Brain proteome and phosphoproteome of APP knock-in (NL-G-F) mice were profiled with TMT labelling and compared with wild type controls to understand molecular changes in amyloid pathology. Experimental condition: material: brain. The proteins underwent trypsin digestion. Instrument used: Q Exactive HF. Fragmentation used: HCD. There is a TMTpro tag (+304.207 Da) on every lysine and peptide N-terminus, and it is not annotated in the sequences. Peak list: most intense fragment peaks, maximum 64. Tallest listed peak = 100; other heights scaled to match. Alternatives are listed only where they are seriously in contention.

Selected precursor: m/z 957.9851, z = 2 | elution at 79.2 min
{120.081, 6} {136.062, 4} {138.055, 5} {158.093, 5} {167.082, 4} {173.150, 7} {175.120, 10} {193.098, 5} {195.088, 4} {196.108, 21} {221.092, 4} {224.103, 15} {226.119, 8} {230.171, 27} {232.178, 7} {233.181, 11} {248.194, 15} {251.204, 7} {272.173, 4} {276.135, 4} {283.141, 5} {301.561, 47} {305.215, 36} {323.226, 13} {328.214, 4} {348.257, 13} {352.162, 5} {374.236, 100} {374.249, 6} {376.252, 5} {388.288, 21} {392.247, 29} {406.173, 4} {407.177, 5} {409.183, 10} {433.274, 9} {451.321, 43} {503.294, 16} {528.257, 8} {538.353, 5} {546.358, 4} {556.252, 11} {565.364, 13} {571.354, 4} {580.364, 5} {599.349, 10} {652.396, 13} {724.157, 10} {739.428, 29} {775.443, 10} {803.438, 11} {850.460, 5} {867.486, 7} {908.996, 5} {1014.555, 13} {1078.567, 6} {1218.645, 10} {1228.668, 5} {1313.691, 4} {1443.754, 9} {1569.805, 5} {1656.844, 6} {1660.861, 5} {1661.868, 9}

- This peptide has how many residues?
  11 residues in total.

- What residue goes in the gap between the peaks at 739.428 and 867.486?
  For a gap of 128.058, the match is glutamine (Q), with residue mass 128.059.

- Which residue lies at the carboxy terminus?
  The residue is lysine (K).

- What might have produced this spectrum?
    S[+79.9663]PQGFFQSSNK (confidence 99%)

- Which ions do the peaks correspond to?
  F immonium at 120.08, PQG internal at 283.14, cleaved tag at 305.22, y1 at 451.32, y2 at 565.36, b3-H3PO4 at 599.35, y3 at 652.40, y4 at 739.43, b5-H3PO4 at 803.44, y5-NH3 at 850.46, y5 at 867.49, precursor-H3PO4^2+ at 909.00, y6 at 1014.56, b7-H3PO4 at 1078.57, y8 at 1218.65, y10 at 1443.75

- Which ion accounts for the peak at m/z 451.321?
  The ion y1 accounts for m/z 451.321: the last residue (K), charge 1+.

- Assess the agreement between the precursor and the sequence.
  From the calculated m/z, 957.9840, an error of +1.2 ppm follows.

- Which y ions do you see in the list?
  y1, y2, y3, y4, y5, y6, y8 and y10.

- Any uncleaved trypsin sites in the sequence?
  Zero.